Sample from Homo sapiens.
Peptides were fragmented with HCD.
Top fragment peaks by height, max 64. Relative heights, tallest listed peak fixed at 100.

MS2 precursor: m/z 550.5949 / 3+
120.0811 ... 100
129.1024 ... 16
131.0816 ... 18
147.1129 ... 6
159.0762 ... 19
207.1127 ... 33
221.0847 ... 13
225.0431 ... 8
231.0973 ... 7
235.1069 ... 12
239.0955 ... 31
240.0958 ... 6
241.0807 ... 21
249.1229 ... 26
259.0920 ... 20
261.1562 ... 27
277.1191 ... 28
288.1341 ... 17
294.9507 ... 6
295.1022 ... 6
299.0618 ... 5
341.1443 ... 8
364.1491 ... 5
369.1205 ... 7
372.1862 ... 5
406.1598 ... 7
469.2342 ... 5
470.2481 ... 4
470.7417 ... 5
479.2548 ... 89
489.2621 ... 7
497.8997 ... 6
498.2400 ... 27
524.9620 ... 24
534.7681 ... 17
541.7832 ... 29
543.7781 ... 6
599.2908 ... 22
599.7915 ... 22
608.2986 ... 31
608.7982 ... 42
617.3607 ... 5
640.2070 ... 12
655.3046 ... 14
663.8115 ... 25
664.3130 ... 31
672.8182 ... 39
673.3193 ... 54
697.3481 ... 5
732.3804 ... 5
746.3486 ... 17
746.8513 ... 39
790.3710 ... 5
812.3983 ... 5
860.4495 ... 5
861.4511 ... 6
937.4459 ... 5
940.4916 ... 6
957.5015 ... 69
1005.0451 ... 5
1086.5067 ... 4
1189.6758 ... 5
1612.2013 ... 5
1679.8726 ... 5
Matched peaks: 147.1129 y1, 261.1562 y2, 131.0816 y2^2, 489.2621 y4, 617.3607 y5, 732.3804 y6, 860.4495 y8, 957.5015 y9, 479.2548 y9^2, 543.7781 y10^2, 608.2986 y11^2, 672.8182 y12^2, 746.3486 y13^2, 159.0762 b2, 129.1024 y1-H2O, 372.1862 y3-H2O, 470.2481 y9-H2O^2, 470.7417 y9-NH3^2, 534.7681 y10-H2O^2, 599.2908 y11-H2O^2, 599.7915 y11-NH3^2, 663.8115 y12-H2O^2, 664.3130 y12-NH3^2, 288.1341 b3-H2O, 207.1127 internal SF-CO, 231.0973 internal EE-CO, 235.1069 internal SF, 241.0807 internal EE-H2O, 249.1229 internal FE-CO, 259.0920 internal EE, 277.1191 internal FE, 341.1443 internal PGAD, 364.1491 internal SFE, 406.1598 internal FEE, 120.0811 Imm-F, 608.7982 y11^2+i, 673.3193 y12^2+i
Possible identities:
1) ASFEEEPGADKVENK, 0.99
Molecular formula: C70H108N18O28
From protein: Tetratricopeptide repeat protein 1 (TTC1, Q99614)
Position in protein: 68-82
Species: Homo sapiens
Measured neutral mass: 1648.763 Da